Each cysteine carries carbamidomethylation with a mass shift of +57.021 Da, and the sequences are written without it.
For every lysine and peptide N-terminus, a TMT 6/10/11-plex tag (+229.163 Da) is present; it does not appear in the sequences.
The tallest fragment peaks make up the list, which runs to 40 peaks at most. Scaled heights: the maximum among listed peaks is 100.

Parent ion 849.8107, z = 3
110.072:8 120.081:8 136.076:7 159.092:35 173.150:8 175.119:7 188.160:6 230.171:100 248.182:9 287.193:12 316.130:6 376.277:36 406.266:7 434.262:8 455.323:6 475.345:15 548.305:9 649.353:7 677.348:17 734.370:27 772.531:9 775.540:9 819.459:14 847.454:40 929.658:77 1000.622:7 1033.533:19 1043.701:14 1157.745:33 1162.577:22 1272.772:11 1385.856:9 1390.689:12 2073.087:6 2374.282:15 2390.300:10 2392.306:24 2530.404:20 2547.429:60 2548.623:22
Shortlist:
1. GFNEGLWEIDNNPKVK	99%
Elemental formula: C108[13C]12H186N25[15N]3O32
Precursor error: +0.0 ppm
Share of listed intensity explained: 79%
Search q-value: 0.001
Species: Homo sapiens
Order not fixed by the main ion series: P13-K14
Peak identities: [(120.081, "immonium F"), (159.092, "immonium W"), (230.171, "intact tag"), (287.193, "b1+"), (316.130, "WE internal"), (376.277, "y1+"), (406.266, "a2+"), (434.262, "b2+"), (455.323, "PK internal"), (475.345, "y2+"), (548.305, "b3+"), (649.353, "a4+"), (677.348, "b4+"), (734.370, "b5+"), (819.459, "a6+"), (847.454, "b6+"), (929.658, "y4+"), (1033.533, "b7+"), (1043.701, "y5+"), (1157.745, "y6+"), (1162.577, "b8+"), (1272.772, "y7+"), (1385.856, "y8+"), (1390.689, "b10+"), (2073.087, "b14+"), (2547.429, "precursor+")]

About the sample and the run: Sample species: Homo sapiens. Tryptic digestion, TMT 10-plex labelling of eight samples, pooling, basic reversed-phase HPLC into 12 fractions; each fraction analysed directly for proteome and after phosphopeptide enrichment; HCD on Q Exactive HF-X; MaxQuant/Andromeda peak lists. Cleaved with trypsin. Instrument used: Q Exactive HF-X. Fragment m/z values are singly charged equivalents where a charge could be assigned, and as recorded otherwise.